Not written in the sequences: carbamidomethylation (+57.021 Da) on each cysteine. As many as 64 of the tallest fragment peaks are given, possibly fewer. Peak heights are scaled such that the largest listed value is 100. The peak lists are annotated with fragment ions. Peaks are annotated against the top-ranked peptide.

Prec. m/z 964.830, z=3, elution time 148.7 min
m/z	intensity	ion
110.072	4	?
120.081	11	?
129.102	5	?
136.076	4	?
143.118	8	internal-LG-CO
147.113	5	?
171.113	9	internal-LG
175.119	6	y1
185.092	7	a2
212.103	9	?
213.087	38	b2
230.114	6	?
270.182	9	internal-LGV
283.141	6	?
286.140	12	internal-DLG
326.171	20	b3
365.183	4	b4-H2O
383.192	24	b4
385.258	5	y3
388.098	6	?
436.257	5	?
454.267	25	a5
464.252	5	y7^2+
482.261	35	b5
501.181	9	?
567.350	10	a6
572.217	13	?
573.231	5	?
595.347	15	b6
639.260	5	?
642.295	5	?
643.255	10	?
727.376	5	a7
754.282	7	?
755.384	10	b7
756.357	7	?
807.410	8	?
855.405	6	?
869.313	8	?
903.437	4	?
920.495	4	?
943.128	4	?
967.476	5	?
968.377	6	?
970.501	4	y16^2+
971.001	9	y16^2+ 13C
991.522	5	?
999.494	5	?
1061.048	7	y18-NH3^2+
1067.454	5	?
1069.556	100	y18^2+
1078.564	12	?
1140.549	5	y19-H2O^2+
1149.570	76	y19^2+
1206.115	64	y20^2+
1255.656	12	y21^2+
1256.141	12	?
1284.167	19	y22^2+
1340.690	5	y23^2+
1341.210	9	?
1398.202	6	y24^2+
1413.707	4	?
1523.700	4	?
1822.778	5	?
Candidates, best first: {"PDLGVLCPTGCQLQEALLQ[Deamidated]QERPIR": 0.25, "PDLGVLCPTGCQLQ[Deamidated]EALLQQERPIR": 0.25, "PDLGVLCPTGCQLQEALLQQ[Deamidated]ERPIR": 0.20, "PDLGVLCPTGCQ[Deamidated]LQEALLQQERPIR": 0.20}
The site of the modification is ambiguous.
Protein match: Fibrinogen beta chain (FGB, P02675) | Neutral mass: 2891.468 Da

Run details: The sample is from Homo sapiens. Sample conditions: material: formalin-fixed paraffin-embedded tumor tissue; clinical group: diffuse large B-cell lymphoma; mixed: patient tumor and super-SILAC cell line standard; extract: tryptic peptides, strong anion exchange fractionation. Fragmentation type: HCD.